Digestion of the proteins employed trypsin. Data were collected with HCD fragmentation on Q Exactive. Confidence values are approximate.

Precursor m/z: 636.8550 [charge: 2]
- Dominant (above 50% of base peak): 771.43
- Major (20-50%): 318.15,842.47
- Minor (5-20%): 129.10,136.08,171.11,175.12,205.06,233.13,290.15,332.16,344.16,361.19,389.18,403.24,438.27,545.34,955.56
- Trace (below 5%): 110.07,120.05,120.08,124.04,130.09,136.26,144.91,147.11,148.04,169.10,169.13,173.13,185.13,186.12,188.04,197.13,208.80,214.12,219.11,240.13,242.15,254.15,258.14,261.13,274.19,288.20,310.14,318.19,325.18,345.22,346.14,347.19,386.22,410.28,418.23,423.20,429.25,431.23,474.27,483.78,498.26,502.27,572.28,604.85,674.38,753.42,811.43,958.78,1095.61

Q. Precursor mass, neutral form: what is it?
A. 1271.695 Da, from (m/z − 1.00728) × 2.

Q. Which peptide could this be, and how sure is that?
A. IGM(ox)IAPETVAVR (confidence 0.99)

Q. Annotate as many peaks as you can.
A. [(169.10, "internal AP"), (171.11, "b_2"), (175.12, "y_1"), (185.13, "internal IA"), (205.06, "internal GM(ox)"), (233.13, "internal M(ox)I-28"), (254.15, "b_3-64"), (261.13, "internal M(ox)I"), (274.19, "y_2"), (290.15, "a_3"), (318.15, "b_3"), (332.16, "internal M(ox)IA"), (345.22, "y_3"), (386.22, "y_7^2+"), (389.18, "internal GM(ox)IA"), (403.24, "a_4"), (431.23, "b_4"), (438.27, "b_5-64"), (474.27, "a_5"), (498.26, "internal PETVA"), (502.27, "b_5"), (545.34, "y_5"), (604.85, "p-64^2+"), (674.38, "y_6"), (753.42, "y_7-18"), (771.43, "y_7"), (842.47, "y_8"), (955.56, "y_9"), (1095.61, "y_11-64")]

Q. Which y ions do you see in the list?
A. y1, y2, y3, y5, y6, y7, y8 and y9.

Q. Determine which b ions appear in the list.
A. b2, b3, b4 and b5.

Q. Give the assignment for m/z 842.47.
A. m/z 842.47, ion y_8, the last 8 residues (APETVAVR), charge 1+.